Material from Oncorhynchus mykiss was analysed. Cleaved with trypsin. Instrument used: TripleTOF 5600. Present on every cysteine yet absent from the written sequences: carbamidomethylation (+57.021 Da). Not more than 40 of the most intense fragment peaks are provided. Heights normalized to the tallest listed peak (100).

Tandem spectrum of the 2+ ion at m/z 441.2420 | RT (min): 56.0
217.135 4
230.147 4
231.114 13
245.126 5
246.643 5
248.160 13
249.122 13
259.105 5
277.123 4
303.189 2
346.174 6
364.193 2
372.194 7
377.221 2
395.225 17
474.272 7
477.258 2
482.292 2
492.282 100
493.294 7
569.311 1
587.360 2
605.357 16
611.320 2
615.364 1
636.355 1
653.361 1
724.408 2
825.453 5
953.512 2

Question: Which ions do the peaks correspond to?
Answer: int PF-CO = 217.135, y2-H2O = 230.147, int PF = 245.126, y4²⁺ = 246.643, y2 = 248.160, a2 = 249.122, b2-H2O = 259.105, b2 = 277.123, y5²⁺ = 303.189, int PFT = 346.174, b3-H2O = 372.194, y3-H2O = 377.221, y3 = 395.225, y4-H2O = 474.272, y4 = 492.282, y5-H2O = 587.360, y5 = 605.357

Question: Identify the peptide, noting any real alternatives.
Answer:
  EFLPFTK - 99%

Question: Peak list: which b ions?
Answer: b2.

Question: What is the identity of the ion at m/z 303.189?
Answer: Assignment for m/z 303.189: y5²⁺, i.e. the last 5 residues (LPFTK), charge 2+.